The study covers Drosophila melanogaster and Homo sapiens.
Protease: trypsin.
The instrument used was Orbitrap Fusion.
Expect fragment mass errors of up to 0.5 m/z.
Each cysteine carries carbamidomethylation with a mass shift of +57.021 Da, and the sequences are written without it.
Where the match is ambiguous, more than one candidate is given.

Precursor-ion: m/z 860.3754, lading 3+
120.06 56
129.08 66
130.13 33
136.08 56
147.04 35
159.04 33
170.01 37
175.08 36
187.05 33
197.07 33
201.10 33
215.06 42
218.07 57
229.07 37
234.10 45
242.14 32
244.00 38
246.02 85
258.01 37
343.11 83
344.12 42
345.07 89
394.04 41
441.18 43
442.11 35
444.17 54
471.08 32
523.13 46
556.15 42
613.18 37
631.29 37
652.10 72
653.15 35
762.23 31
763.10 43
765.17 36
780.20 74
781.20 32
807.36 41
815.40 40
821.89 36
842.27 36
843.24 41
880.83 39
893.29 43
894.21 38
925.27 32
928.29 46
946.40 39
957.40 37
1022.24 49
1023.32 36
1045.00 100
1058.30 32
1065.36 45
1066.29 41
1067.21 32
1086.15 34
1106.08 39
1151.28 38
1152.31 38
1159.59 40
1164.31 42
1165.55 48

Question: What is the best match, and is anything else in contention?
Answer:
- NMVGPEDVDETLQEEIQEECSK: 0.99

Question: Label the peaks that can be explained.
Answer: 147.04 [y1]; 234.10 [y2]; 394.04 [y3]; 523.13 [y4]; 652.10 [y5]; 780.20 [y6]; 893.29 [y7]; 1022.24 [y8]; 1151.28 [y9]; 246.02 [b2]; 345.07 [b3]; 842.27 [b8]; 957.40 [b9]; 218.07 [a2]; 653.15 [y5 isotope]; 781.20 [y6 isotope]; 1023.32 [y8 isotope]